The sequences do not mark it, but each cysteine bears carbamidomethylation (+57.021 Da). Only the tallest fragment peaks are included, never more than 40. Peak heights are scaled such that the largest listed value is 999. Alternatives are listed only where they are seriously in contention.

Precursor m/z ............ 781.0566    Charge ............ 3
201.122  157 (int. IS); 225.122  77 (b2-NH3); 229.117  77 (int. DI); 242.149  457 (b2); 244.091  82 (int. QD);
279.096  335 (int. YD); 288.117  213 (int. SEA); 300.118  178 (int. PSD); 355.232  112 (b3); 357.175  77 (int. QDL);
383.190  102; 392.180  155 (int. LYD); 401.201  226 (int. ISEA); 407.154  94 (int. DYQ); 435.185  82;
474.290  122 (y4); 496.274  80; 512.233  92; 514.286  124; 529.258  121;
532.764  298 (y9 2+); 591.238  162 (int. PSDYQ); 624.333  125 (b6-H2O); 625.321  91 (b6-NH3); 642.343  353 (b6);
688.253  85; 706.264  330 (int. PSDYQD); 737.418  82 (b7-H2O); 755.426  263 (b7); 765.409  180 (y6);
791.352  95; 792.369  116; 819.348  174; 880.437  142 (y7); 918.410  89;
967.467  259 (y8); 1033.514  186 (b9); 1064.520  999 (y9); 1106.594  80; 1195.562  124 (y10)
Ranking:
1. IQISEALYDIMPSDYQDLVK [0.99]
PTMs: none
Theoretical neutral mass: 2340.1559 Da
Precursor error: -3.4 ppm
Protein match: Pyruvate:ferredoxin oxidoreductase, beta subunit (porB, A0A0K2G8G1)
Position in protein: 6-25
Order not fixed by the main ion series: I1-Q2, S4-A6, Y8-D9, Y15-Q16, D17-K20

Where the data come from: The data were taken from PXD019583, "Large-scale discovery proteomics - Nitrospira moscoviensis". The sample originates from Nitrospira moscoviensis. Experimental condition: run type: fraction series; strain: M-1; genome: NZ_CP011801.1; material: cells; medium: NOB mineral salts medium with nitrite; setting: membrane bioreactor, steady state; extract: soluble protein fraction, high pH reversed-phase fractionated; fraction: high pH fraction 6. For digestion, trypsin was used. MS instrument: Q Exactive.